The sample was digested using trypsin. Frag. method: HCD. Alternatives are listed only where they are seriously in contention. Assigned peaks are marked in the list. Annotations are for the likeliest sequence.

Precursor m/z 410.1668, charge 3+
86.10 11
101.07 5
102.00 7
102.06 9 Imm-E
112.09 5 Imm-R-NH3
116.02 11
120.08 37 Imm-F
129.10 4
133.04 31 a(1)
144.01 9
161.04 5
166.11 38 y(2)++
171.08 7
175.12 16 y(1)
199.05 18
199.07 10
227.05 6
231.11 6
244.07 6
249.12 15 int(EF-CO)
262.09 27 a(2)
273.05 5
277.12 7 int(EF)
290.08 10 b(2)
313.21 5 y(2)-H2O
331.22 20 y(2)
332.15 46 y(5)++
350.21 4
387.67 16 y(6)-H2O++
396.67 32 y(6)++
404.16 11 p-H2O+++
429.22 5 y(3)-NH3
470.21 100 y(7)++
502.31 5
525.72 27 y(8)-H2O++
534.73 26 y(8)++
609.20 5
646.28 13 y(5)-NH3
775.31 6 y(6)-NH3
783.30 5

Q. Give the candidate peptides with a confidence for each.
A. C(+57.02)EFEGC(+57.02)DRR
Est. probability: 99%

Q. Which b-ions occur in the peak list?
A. b2.

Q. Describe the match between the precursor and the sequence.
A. With a calculated m/z of 410.1660, the error comes to +2.0 ppm.

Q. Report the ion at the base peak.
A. Peak m/z 470.21 -> y(7)++: the last 7 residues (FEGCDRR), charge 2+.

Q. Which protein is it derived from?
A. Zinc finger protein ZIC 1 (ZIC1, Q15915), residues 334 to 342; the same sequence is also encoded elsewhere (other genes: 2).